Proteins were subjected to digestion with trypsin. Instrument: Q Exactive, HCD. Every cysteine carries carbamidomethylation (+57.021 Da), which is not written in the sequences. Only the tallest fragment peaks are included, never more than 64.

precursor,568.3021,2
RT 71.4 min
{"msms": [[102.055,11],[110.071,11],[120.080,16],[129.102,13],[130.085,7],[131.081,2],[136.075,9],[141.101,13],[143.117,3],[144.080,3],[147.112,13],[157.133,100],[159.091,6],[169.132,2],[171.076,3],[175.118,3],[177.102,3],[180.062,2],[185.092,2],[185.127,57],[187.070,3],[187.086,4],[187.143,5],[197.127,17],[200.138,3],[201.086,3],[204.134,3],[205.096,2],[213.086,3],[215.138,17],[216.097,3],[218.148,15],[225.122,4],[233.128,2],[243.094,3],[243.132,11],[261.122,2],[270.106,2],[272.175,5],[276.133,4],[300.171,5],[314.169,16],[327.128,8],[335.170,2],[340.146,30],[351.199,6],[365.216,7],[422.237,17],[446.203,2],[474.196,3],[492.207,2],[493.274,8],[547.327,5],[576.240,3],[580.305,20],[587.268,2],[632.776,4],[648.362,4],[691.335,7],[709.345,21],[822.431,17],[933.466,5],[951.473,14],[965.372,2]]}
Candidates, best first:
  ALEIESAGFAK (prob. 99%)
Theoretical neutral mass: 1134.5921 Da
Precursor error: -2.1 ppm
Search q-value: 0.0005
Interpreted peaks: {"y1 +K": 147.112, "y2 +A": 218.148, "y3 +F": 365.216, "y4 +G": 422.237, "y5 +A": 493.274, "y6 +S": 580.305, "y7 +E": 709.345, "y8 +I": 822.431, "y9 +E": 951.473, "b2 +AL": 185.127, "b3 +E": 314.169, "y1-H2O": 129.102, "y1-NH3": 130.085, "y2-H2O": 200.138, "y7-H2O": 691.335, "y9-H2O": 933.466, "a2": 157.133, "internal-GF-CO": 177.102, "internal-GF": 205.096, "internal-LE-CO": 215.138, "internal-SAG": 216.097, "internal-LE-H2O": 225.122, "internal-LE": 243.132, "internal-AGF": 276.133, "imm. E": 102.055, "imm. F": 120.080}